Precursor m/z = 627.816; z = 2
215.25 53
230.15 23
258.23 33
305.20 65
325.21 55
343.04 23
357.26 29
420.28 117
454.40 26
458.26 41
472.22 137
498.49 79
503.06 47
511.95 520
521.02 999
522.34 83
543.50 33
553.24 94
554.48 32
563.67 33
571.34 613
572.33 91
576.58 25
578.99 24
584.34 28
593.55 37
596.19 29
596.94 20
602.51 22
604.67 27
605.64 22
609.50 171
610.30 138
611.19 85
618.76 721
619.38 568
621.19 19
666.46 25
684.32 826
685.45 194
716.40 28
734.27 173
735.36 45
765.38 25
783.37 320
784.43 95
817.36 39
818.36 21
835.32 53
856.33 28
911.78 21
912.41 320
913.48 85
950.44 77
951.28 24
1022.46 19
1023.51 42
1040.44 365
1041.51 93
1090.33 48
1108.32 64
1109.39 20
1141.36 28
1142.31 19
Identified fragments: 305.20 [y(3) +GTK] | 420.28 [y(4) +N[+0.9840]] | 684.32 [y(6) +YT] | 783.37 [y(7) +V] | 912.41 [y(8) +E] | 1040.44 [y(9) +Q] | 521.02 [y(9)²⁺] | 215.25 [b(2) +IT] | 472.22 [b(4) +QE] | 734.27 [b(6) +VY] | 835.32 [b(7) +T] | 950.44 [b(8) +N[+0.9840]] | 230.15 [y(2)-H2O] | 765.38 [y(7)-H2O] | 1022.46 [y(9)-H2O] | 1023.51 [y(9)-NH3] | 511.95 [y(9)-H2O²⁺] | 325.21 [b(3)-H2O] | 553.24 [b(5)-H2O] | 716.40 [b(6)-H2O] | 817.36 [b(7)-H2O] | 571.34 [b(5) or y(10)²⁺] | 618.76 [p-H2O²⁺] | 685.45 [y(6)+i] | 735.36 [b(6)+i] | 784.43 [y(7)+i] | 913.48 [y(8)+i] | 951.28 [b(8)+i] | 1041.51 [y(9)+i]
Call: ITQEVYTN[+0.9840]GTK
Certainty: confident, 99%
Modifications: deamidation on N8; Formula: C54H87N13O21; Calculated monoisotopic mass: 1253.6139 Da; Intensity explained: 75%; Protein match: Uncharacterized protein (SAMN02745229_04003, A0A1M6G0C2); Organism: Butyrivibrio fibrisolvens

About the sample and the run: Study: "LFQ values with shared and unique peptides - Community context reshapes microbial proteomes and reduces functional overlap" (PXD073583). Proteins were subjected to digestion with trypsin. The technique used to fragment the peptides was CID. Expect fragment mass errors of up to 0.5 m/z.